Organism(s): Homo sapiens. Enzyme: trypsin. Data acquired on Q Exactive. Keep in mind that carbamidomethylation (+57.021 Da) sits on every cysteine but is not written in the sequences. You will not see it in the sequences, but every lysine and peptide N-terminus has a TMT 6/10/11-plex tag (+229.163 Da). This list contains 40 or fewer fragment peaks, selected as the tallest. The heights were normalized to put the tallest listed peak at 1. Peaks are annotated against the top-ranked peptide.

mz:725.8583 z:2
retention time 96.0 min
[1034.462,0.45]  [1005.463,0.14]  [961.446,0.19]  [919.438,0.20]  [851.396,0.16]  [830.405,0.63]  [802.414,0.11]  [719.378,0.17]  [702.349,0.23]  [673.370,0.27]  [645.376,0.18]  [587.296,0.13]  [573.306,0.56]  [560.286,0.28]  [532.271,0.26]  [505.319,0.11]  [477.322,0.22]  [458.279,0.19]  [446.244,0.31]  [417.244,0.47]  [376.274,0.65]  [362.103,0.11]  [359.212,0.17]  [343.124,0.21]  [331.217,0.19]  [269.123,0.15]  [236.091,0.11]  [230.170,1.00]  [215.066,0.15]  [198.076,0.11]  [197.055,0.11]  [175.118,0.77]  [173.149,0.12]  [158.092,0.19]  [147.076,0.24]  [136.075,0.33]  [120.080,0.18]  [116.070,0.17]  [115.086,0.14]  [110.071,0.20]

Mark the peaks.
230.170 (whole tag), 175.118 (y(1)), 417.244 (y(3)), 1034.462 (b(7)), 446.244 (b(2)), 560.286 (b(3)), 673.370 (b(4)), 532.271 (y(4)), 919.438 (b(6)), 331.217 (b(1)), 158.092 (y(1)-NH3), 645.376 (a(4)), 1005.463 (y(8)), 362.103 (int(MDD))

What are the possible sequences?
1. TDNLMDDIER: near certain, 99%

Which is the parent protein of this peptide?
T-complex protein 1 subunit theta (CCT8, P50990), residues 381 to 390.

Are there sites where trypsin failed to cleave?
Count: 0.

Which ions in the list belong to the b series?
b1, b2, b3, b4, b6 and b7.

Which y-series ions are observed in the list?
y1, y3, y4 and y8.